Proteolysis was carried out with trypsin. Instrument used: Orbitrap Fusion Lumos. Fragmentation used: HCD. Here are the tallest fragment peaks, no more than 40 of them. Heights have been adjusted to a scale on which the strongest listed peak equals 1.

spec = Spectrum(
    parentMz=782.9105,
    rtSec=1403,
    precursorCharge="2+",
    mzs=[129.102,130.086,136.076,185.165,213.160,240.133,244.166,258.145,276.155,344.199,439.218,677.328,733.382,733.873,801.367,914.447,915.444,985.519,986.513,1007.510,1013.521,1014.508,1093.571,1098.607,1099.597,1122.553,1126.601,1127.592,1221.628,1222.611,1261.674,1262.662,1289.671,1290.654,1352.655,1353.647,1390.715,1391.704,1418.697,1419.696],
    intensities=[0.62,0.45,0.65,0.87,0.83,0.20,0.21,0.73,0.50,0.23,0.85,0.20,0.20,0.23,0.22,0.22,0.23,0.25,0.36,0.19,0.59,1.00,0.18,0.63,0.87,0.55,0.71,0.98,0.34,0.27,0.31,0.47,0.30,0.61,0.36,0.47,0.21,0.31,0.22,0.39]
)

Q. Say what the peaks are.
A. y2 +EK (276.16) | y3 +Y (439.22) | y9 (1122.55) | y10 +V (1221.63) | y11 +M (1352.66) | y12++ +L (733.38) | b2 +VL (213.16) | b3 +M (344.20) | b9 (1013.52) | b10 +I (1126.60) | b11 +Y (1289.67) | b12 +E (1418.70) | y1-H2O (129.10) | y1-NH3 (130.09) | y2-H2O (258.15) | a2 (185.17) | a9 (985.52) | a10 (1098.61) | a11 (1261.67) | a12 (1390.72) | imm Y (136.08) | y11 M+1 (1353.65)

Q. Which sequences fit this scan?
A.
  VLMVDRNNAIYEK (prob. 99%)

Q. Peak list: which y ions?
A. y2, y3, y9, y10, y11 and y12.

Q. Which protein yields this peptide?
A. Transforming growth factor beta-1 proprotein (Tgfb1, P04202), residues 111 to 123.